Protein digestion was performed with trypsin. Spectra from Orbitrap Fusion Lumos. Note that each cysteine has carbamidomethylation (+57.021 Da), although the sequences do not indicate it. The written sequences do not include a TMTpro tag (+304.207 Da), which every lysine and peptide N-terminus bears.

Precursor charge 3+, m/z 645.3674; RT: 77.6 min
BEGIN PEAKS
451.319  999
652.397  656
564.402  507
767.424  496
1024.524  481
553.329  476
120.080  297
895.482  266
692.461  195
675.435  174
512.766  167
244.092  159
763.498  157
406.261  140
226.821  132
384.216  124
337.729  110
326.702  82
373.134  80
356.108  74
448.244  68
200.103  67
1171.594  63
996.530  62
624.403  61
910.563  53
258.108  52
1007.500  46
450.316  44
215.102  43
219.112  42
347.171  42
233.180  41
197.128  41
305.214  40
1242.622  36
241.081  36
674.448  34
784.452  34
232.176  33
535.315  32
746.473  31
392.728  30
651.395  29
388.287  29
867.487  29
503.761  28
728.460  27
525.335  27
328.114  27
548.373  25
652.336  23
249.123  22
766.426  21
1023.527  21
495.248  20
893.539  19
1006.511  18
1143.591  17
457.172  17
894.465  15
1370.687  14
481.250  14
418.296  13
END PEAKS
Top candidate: TFVDQEFAQIK (confidence 99%)
PTMs: only the fixed ones
Elemental formula: C77[13C]14H142N16[15N]4O25
Monoisotopic mass: 1933.0806 Da
Share of listed intensity explained: 81%
Observed mass: 1933.080 Da
Labelled peaks:
m/z 451.319: y1
m/z 652.397: b3
m/z 564.402: y2
m/z 767.424: b4
m/z 1024.524: b6
m/z 553.329: b2
m/z 120.080: imm. F
m/z 895.482: b5
m/z 692.461: y3
m/z 675.435: y3-NH3
m/z 244.092: int. DQ
m/z 763.498: y4
m/z 406.261: b1
m/z 373.134: int. DQE
m/z 200.103: int. AQ
m/z 1171.594: b7
m/z 996.530: a6
m/z 624.403: a3
m/z 910.563: y5
m/z 258.108: int. QE
m/z 1007.500: b6-NH3
m/z 215.102: int. VD
m/z 219.112: int. FA
m/z 347.171: int. FAQ
m/z 305.214: tag ion
m/z 1242.622: b8
m/z 674.448: y3-H2O
m/z 535.315: b2-H2O
m/z 746.473: y4-NH3
m/z 867.487: a5
m/z 525.335: a2
m/z 893.539: y5-NH3
m/z 1006.511: b6-H2O
m/z 1143.591: a7
m/z 1370.687: b9